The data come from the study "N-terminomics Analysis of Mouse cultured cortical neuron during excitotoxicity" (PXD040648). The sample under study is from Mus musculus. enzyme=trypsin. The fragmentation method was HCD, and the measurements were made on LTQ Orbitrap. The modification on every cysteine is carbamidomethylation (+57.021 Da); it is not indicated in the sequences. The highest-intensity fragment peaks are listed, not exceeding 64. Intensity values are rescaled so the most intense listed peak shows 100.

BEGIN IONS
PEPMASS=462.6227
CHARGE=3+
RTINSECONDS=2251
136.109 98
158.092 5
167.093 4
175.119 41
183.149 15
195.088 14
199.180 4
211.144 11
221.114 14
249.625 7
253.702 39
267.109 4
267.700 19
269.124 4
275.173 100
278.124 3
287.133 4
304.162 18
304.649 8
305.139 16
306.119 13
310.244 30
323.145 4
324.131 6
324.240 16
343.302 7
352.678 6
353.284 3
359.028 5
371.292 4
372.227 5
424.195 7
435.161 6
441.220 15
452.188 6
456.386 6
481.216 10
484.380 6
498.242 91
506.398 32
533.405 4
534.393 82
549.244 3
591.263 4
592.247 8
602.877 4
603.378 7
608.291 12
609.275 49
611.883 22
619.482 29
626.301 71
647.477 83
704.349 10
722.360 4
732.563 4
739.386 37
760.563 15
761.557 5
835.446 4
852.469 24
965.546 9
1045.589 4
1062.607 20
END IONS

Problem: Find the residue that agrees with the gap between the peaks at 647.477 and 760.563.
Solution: The residue mass of leucine or isoleucine (L/I) is 113.084, which matches the gap of 113.086.

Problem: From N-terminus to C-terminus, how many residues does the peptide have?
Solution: It has 11 residues.

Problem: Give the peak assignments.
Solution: 175.12 -> y1 | 304.16 -> y2 | 441.22 -> y3 | 221.11 -> y3++ | 498.24 -> y4 | 249.63 -> y4++ | 626.30 -> y5 | 739.39 -> y6 | 852.47 -> y7 | 965.55 -> y8 | 1062.61 -> y9 | 611.88 -> y10++ | 534.39 -> b4 | 267.70 -> b4++ | 647.48 -> b5 | 324.24 -> b5++ | 760.56 -> b6 | 158.09 -> y1-NH3 | 287.13 -> y2-NH3 | 424.20 -> y3-NH3 | 481.22 -> y4-NH3 | 608.29 -> y5-H2O | 609.28 -> y5-NH3 | 304.65 -> y5-H2O++ | 305.14 -> y5-NH3++ | 722.36 -> y6-NH3 | 835.45 -> y7-NH3 | 602.88 -> y10-H2O++ | 136.11 -> a1 | 506.40 -> a4 | 619.48 -> a5 | 732.56 -> a6 | 167.09 -> int. GH-CO | 183.15 -> int. PI-CO | 195.09 -> int. GH | 211.14 -> int. PI | 267.11 -> int. HE | 306.12 -> int. GHE-H2O | 323.15 -> int. QGH | 324.13 -> int. GHE | 452.19 -> int. QGHE | 484.38 -> int. K[Dimethyl:2H(4)]PIL

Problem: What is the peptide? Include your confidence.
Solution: [Dimethyl:2H(4)]-MK[Dimethyl:2H(4)]PILLQGHER, probable, 90%

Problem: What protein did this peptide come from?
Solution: Eukaryotic translation initiation factor 3 subunit I (Eif3i, Q9QZD9), residues 1 to 11.

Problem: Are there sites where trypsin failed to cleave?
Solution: No, none.

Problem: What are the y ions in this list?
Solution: y1, y2, y3, y4, y5, y6, y7, y8, y9 and y10.